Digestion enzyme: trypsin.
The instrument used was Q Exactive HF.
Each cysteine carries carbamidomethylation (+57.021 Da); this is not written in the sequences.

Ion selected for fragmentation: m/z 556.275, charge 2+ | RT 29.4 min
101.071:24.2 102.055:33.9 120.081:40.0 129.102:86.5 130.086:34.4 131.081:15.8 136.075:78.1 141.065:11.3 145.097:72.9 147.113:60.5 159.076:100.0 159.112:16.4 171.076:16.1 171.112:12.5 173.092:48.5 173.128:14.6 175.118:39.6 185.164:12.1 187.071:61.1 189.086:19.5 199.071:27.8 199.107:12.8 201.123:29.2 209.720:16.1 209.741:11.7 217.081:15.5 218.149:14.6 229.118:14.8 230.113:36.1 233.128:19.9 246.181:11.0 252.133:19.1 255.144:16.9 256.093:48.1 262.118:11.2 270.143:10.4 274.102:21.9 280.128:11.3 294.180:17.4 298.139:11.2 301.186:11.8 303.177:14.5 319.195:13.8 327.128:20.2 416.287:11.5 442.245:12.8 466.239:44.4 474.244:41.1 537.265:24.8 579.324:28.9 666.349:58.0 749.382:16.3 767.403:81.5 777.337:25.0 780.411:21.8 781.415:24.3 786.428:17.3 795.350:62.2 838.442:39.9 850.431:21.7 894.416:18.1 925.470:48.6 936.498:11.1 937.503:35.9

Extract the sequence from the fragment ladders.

Neutral mass 1110.535 Da (precursor m/z 556.275, 2+).

The y ions, taken from the C-terminus, build up from water plus a proton (19.018):
y1 175.118: +156.100 = R
y? 303.177: +128.059 = a mass that would fit Q, or A + G
y? 466.239: +163.062 = Y
y? 579.324: +113.085 = L/I
y? 666.349: +87.025 = S
y? 767.403: +101.054 = T
y? 838.442: +71.039 = A
y? 925.470: +87.028 = S
Interval from the last y ion to the full peptide (MH+): 186.07 = a mass that would fit W, or A + D, or E + G

In the b series, reading runs from the N-terminus and begins at a proton (1.007):
b? 187.071: +186.064 = a mass that would fit W, or A + D, or E + G
b? 274.102: +87.031 = S

So far the sequence reads [186.064 Da]SATSLY[128.059 Da]R, with masses in place of the unread parts. L = Leu or Ile.

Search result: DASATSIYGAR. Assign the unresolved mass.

186.064 = DA (calculated 186.064)
128.059 = GA (calculated 128.059)
The whole peptide comes to 1110.531 Da, against 1110.535 measured.

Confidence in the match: 99%
Ion assignments: 175.118 = y1, 303.177 = y3, 466.239 = y4, 579.324 = y5, 666.349 = y6, 767.403 = y7, 838.442 = y8, 925.470 = y9, 187.071 = b2, 274.102 = b3, 256.093 = b3-H2O, 327.128 = b4-H2O, 159.076 = a2, 230.113 = int ASA, 136.075 = immonium Y